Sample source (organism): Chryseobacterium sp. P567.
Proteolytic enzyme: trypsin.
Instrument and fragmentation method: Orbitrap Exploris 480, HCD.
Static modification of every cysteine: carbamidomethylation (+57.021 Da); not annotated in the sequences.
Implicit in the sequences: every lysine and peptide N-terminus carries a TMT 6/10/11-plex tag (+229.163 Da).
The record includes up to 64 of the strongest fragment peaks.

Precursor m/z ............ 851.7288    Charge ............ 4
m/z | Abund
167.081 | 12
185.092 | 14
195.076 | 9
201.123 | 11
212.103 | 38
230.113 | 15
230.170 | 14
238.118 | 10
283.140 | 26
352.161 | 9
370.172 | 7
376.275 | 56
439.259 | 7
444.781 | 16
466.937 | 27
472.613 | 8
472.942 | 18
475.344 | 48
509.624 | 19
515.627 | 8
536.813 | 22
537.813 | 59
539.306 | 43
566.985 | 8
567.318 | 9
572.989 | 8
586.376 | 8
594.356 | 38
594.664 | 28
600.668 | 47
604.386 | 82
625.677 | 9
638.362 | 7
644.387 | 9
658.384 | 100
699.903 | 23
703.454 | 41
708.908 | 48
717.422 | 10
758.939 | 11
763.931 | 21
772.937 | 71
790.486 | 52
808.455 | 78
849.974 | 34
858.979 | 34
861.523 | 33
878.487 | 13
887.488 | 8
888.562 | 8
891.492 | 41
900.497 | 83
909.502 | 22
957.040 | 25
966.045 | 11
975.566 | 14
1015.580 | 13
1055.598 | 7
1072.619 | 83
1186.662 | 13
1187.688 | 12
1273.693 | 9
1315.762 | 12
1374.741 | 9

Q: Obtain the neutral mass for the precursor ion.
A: The expression (m/z − 1.00728) × 4 evaluates to 3402.886 Da.

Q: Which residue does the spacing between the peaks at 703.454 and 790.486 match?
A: The match is serine (S): gap 87.032, residue mass 87.032.

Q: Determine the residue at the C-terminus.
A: K, lysine.

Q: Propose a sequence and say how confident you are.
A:
1. KVSDADLQTQATTIVTSNPNASVEVK: 99%

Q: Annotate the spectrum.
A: 201.123 internal VT, 212.103 internal NP, 230.113 internal QT, 230.170 tag ion, 283.140 internal PNA, 370.172 internal PNAS, 376.275 y1, 444.781 b4²⁺, 475.344 y2, 536.813 y8²⁺, 537.813 b6²⁺, 586.376 y3-H2O, 594.356 b7²⁺, 604.386 y3, 658.384 b8²⁺, 699.903 b9-H2O²⁺, 703.454 y4, 708.908 b9²⁺, 763.931 b10-H2O²⁺, 772.937 b10²⁺, 790.486 y5, 808.455 b11²⁺, 849.974 b12-H2O²⁺, 858.979 b12²⁺, 861.523 y6, 888.562 b4, 900.497 b13-H2O²⁺, 909.502 b13²⁺, 957.040 b14-H2O²⁺, 966.045 b14²⁺, 975.566 y7, 1015.580 b15²⁺, 1055.598 y8-NH3, 1072.619 y8, 1186.662 y9, 1273.693 y10, 1315.762 b8, 1374.741 y11